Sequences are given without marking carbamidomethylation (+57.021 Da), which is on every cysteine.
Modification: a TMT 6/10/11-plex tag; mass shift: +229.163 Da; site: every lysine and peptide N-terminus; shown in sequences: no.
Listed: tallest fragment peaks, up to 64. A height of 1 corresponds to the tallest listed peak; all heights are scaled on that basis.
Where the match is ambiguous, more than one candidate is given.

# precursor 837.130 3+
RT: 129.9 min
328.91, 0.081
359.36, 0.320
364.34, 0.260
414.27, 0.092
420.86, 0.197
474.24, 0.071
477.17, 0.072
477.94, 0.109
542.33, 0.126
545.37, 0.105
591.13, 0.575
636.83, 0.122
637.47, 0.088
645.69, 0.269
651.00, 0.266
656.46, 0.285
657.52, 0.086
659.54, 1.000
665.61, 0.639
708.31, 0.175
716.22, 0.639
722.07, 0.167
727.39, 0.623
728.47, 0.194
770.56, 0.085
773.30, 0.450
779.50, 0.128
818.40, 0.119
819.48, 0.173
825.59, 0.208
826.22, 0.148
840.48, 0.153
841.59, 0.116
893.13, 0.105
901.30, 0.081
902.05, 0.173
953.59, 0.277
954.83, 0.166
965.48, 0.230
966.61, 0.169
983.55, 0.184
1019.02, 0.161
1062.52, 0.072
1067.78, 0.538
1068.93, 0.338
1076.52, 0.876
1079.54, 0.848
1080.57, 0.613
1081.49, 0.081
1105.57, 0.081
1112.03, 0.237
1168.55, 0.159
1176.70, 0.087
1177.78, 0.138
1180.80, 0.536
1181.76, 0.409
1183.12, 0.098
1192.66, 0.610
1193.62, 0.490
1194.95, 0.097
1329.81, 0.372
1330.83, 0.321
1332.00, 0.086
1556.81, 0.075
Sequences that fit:
- ALQNALLNLHLNEQYADALR (0.99)
Mods: only the fixed ones
Protein match: Alpha-1,4 glucan phosphorylase (PAPYR_3115, A0ABQ8UUU0)
Position in protein: 148-167
Species: Paratrimastix pyriformis
Observed mass: 2508.368 Da
Order not shown by the fragments: E13-Q14
Fragment assignments: b4^2+ 328.91, y3 359.36, b2 414.27, y4 474.24, b7^2+ 477.17, b3 542.33, y5 545.37, b9^2+ 591.13, b4 656.46, b4 13C 657.52, b10^2+ 659.54, y11^2+ 665.61, y6 708.31, b11^2+ 716.22, y12^2+ 722.07, b5 727.39, b5 13C 728.47, b12^2+ 773.30, y7-18 818.40, y7-17 819.48, b6 840.48, b7 953.59, y8 965.48, y8 13C 966.61, b16^2+ 1019.02, y9-17 1062.52, b8 1067.78, b8 13C 1068.93, b17^2+ 1076.52, y9 1079.54, y9 13C 1080.57, y19^2+ 1105.57, b18^2+ 1112.03, b19^2+ 1168.55, b9 1180.80, b9 13C 1181.76, y10 1192.66, y10 13C 1193.62, y11 1329.81, y11 13C 1330.83, y13 1556.81

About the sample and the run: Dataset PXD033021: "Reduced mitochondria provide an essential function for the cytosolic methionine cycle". Sample source (organism): Paratrimastix pyriformis. Conditions of this sample: material: cells; tmt channels: differential centrifugation subcellular fractions (LOPIT). Protease: trypsin. Measured on Orbitrap Fusion (CID). Low-resolution MS/MS; allow 0.5 m/z on fragment masses.